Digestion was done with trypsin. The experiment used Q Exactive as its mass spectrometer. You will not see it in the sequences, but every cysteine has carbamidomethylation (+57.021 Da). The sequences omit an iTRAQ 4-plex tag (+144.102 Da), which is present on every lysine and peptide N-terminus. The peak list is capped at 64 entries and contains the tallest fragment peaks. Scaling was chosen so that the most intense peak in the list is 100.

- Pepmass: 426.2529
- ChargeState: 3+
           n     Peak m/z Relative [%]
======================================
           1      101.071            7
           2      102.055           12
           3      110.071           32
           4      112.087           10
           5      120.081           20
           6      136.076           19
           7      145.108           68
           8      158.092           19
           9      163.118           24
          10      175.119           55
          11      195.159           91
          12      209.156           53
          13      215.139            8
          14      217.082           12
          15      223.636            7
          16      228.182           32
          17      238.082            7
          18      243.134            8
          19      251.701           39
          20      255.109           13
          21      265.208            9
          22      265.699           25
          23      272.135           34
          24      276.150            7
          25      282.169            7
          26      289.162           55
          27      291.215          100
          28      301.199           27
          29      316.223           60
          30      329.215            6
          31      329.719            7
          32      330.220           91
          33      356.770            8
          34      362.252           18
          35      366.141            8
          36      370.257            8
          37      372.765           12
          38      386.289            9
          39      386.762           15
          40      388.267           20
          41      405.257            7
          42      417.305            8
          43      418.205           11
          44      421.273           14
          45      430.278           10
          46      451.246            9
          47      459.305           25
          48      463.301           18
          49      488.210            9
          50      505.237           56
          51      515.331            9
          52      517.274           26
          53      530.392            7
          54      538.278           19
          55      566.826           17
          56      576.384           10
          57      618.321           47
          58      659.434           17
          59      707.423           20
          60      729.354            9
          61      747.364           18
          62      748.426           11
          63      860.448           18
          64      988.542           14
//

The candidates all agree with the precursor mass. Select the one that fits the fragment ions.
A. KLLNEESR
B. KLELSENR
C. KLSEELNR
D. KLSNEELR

Answer B: KLELSENR. Matching b and y ions: 7 for A, 15 for B, 8 for C and 7 for D.

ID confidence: 99%
Marked peaks: 175.12 y1 +R | 289.16 y2 +N | 418.21 y3 +E | 505.24 y4 +S | 618.32 y5 +L | 747.36 y6 +E | 860.45 y7 +L | 417.31 b1 +K | 209.16 b1++ | 530.39 b2 +L | 265.70 b2++ | 659.43 b3 +E | 330.22 b3++ | 386.76 b4++ +L | 430.28 b5++ +S | 158.09 y1-NH3 | 272.14 y2-NH3 | 488.21 y4-NH3 | 729.35 y6-H2O | 421.27 b5-H2O++ | 102.06 imm(E) | 112.09 imm(R-NH3) | 145.11 cleaved tag